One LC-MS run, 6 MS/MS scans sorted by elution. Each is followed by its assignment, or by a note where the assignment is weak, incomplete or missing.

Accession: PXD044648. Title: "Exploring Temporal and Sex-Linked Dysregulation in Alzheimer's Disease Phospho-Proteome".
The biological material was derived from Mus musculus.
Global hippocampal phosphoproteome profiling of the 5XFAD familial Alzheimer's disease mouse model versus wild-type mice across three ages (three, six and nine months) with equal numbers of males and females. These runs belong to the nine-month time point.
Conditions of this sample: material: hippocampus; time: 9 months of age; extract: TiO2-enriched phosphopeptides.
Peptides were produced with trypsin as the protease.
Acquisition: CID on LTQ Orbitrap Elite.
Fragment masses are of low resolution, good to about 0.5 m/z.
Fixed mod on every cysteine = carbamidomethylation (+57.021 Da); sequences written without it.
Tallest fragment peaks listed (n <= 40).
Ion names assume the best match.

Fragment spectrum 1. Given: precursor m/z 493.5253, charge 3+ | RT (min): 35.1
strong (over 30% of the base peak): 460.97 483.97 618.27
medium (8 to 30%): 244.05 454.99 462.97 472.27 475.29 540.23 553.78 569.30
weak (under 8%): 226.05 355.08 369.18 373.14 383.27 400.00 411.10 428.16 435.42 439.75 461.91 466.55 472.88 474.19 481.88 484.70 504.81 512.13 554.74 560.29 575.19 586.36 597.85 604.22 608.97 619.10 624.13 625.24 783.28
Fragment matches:
y2 or b4++	244.05
b6++	369.18
y3	373.14
b3	400.00
y7++	428.16
prec-H3PO4+++	460.97
b9-H3PO4++	504.81
y9++	540.23
b9++	553.78
b10-H3PO4++	569.30
y5	575.19
y10++	597.85
b10++	618.27
b5	624.13
Likeliest peptide: M(+15.99)HDSHLS(+79.97)SDEPK (90%); M(+15.99)HDSHLSS(+79.97)DEPK (10%)
Modified residues: oxidation on M1 and phosphorylation on S7; Theoretical neutral mass: 1477.5545 Da; Error: -0.3 ppm

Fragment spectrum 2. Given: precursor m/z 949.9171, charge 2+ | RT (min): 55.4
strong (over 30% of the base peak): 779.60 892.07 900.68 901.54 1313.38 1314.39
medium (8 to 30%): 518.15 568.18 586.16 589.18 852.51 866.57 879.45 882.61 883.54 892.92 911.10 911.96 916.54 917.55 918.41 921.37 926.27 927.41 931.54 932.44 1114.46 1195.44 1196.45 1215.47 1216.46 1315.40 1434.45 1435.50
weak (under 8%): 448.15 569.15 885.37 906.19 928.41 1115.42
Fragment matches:
b5-H2O	568.18
b5	586.16
y15-H3PO4++	779.60
b8	885.37
prec-H3PO4++	900.68
y9-H3PO4	916.54
y12-H3PO4	1215.47
y12	1313.38
y12 13C	1314.39
Likeliest peptide: WGQTLPTTSS(+79.97)TDEGNPK (50%); WGQTLPTTSST(+79.97)DEGNPK (20%); WGQTLPTTS(+79.97)STDEGNPK (15%)

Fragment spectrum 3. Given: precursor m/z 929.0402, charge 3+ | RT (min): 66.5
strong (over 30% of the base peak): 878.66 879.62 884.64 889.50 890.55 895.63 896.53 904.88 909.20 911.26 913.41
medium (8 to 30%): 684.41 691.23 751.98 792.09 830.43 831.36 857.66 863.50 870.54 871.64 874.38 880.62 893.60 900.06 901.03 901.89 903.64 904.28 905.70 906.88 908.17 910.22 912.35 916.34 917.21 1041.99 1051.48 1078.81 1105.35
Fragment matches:
y7	691.23
y14++	792.09
b7	831.36
y17++	913.41
y19++	1051.48
Likeliest peptide: QSQIQVFEDGADTTS(+79.97)PET(+79.97)PDSSASK (30%); QSQIQVFEDGADT(+79.97)TS(+79.97)PETPDSSASK (10%); QSQIQVFEDGADTT(+79.97)S(+79.97)PETPDSSASK (10%); QSQIQVFEDGADTT(+79.97)SPET(+79.97)PDSSASK (5%)

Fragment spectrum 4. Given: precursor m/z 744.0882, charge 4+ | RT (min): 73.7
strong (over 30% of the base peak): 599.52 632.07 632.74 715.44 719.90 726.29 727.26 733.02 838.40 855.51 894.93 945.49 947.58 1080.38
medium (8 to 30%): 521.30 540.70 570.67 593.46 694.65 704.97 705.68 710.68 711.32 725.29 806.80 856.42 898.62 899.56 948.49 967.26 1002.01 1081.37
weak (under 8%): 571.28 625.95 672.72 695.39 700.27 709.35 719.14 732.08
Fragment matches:
y9++	521.30
b9++	540.70
y15+++	570.67
y17+++	632.07
b11++	632.74
a6	695.39
y13-H3PO4++	709.35
prec-H3PO4++++	719.90
y14++ or y15-H3PO4++	806.80
y15++	855.51
y17-H3PO4++ or y16++	898.62
y17++	947.58
b8 or b17++	967.26
b9	1080.38
b9 13C	1081.37
Likeliest peptide: EVHDELEDLPSPPPPLS(+79.97)PPPTTS(+79.97)PHK (70%); EVHDELEDLPSPPPPLS(+79.97)PPPTT(+79.97)SPHK (5%); EVHDELEDLPSPPPPLS(+79.97)PPPT(+79.97)TSPHK (5%)

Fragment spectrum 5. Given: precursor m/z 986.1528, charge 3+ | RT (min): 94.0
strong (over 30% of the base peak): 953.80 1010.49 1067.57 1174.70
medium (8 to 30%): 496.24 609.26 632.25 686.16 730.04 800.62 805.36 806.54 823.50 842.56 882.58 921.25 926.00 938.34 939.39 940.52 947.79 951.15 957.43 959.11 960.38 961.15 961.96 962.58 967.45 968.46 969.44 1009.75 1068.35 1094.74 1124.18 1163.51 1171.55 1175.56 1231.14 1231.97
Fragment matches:
b5	496.24
b6	609.26
y5	632.25
b13++ or y12++	686.16
y13++	730.04
b8-H2O	805.36
b8-H2O 13C	806.54
b8	823.50
y15++	842.56
y16++	926.00
b9	938.34
b9 13C	939.39
prec-H3PO4+++	953.80
y18-H3PO4++ or y17++	961.15
y18++	1009.75
y19++	1067.57
y20++	1124.18
b22++	1163.51
y21++	1174.70
y22++	1231.14
Likeliest peptide: ADLPVITIDPAS(+79.97)PQSPESVDLVNEELK (50%); ADLPVITIDPASPQS(+79.97)PESVDLVNEELK (40%)

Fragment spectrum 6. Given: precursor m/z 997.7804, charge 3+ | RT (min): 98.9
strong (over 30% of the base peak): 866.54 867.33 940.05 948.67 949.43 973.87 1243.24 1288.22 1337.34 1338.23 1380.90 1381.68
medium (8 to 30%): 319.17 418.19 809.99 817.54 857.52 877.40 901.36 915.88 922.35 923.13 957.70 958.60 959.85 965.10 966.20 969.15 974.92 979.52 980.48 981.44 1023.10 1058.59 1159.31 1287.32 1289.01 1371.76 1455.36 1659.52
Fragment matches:
y3	319.17
y4	418.19
y8	877.40
b18++	922.35
y9	948.67
b19++	957.70
prec-H3PO4+++	965.10
b20-H3PO4++	973.87
b23++	1159.31
b24-H2O++	1243.24
b26++	1337.34
b27-H2O++	1371.76
b27++	1380.90
Likeliest peptide: LDSPPPS(+79.97)PITEASEAAEAAEADSWAVSGR (50%); LDS(+79.97)PPPSPITEASEAAEAAEADSWAVSGR (30%)